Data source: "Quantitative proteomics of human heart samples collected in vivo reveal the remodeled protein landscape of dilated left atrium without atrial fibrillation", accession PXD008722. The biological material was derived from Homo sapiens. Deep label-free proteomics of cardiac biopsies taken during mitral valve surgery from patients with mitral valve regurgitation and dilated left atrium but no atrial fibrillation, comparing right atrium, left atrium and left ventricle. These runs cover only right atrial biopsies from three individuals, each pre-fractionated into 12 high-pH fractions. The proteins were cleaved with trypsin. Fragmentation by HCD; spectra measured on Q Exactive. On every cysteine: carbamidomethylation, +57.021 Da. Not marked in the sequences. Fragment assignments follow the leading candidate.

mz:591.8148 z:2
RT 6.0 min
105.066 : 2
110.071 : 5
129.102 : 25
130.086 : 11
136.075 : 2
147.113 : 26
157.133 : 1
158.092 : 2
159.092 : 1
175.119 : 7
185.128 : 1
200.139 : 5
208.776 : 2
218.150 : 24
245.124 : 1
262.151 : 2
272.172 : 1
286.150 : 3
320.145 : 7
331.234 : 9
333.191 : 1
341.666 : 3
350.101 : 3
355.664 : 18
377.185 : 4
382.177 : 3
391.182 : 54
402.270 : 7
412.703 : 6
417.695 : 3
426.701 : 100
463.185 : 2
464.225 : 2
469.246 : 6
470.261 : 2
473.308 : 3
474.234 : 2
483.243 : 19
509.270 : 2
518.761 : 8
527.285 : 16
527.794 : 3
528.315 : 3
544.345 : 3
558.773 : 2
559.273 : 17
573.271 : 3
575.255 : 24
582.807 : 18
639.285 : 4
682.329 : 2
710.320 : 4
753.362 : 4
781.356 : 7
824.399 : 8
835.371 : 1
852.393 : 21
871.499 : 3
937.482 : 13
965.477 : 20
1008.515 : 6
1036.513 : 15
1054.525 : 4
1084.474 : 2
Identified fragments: 110.071 [imm H]; 129.102 [y1-18]; 130.086 [y1-17]; 147.113 [y1]; 157.133 [int. AL-28]; 185.128 [int. AL]; 200.139 [y2-18]; 218.150 [y2]; 286.150 [b2]; 320.145 [b5^2]; 331.234 [y3]; 355.664 [b6^2]; 382.177 [b7-18^2]; 391.182 [b7^2]; 402.270 [y4]; 417.695 [b8-18^2]; 426.701 [b8^2]; 473.308 [y5]; 474.234 [b9-18^2]; 483.243 [b9^2]; 518.761 [b10^2]; 544.345 [y6]; 582.807 [p-18^2]; 639.285 [b5]; 682.329 [a6]; 710.320 [b6]; 753.362 [a7]; 781.356 [b7]; 824.399 [a8]; 835.371 [b8-17]; 852.393 [b8]; 937.482 [a9]; 965.477 [b9]; 1008.515 [a10]; 1036.513 [b10]
Interpretation: ERESHAAALAK (0.80) / REESHAAALAK (0.20)
These differ by one swap of neighbours.